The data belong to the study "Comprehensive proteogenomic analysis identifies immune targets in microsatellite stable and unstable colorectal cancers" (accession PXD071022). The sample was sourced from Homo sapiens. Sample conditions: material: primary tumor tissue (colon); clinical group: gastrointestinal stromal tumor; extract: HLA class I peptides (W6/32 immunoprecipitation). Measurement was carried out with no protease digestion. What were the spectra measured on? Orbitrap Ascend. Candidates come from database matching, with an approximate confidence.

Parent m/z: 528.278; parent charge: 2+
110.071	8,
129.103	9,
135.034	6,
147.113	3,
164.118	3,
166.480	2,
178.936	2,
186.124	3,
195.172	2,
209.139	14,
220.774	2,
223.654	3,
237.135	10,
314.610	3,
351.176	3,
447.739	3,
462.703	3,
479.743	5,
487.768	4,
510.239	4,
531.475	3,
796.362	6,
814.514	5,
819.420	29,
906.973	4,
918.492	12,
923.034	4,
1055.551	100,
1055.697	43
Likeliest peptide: HVNSETQLK - confident
Mods: none
Elemental formula: C44H74N14O16
Calculated monoisotopic mass: 1054.5407 Da
Cleavages seen: 5 of 8
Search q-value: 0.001
From protein: Zinc finger protein 385D (ZNF385D, Q9H6B1)
Location: 275-283
Protein's organism: Homo sapiens
Residues whose order the peaks leave open: S4-Q7
Peak labels:
110.071	8 imm. H,
129.103	9 y1-H2O,
135.034	6 ?,
147.113	3 y1,
164.118	3 ?,
166.480	2 ?,
178.936	2 ?,
186.124	3 ?,
195.172	2 ?,
209.139	14 a2,
220.774	2 ?,
223.654	3 ?,
237.135	10 b2,
314.610	3 ?,
351.176	3 b3,
447.739	3 ?,
462.703	3 ?,
479.743	5 ?,
487.768	4 ?,
510.239	4 ?,
531.475	3 ?,
796.362	6 b7,
814.514	5 ?,
819.420	29 y7,
906.973	4 ?,
918.492	12 y8,
923.034	4 ?,
1055.551	100 prec,
1055.697	43 ?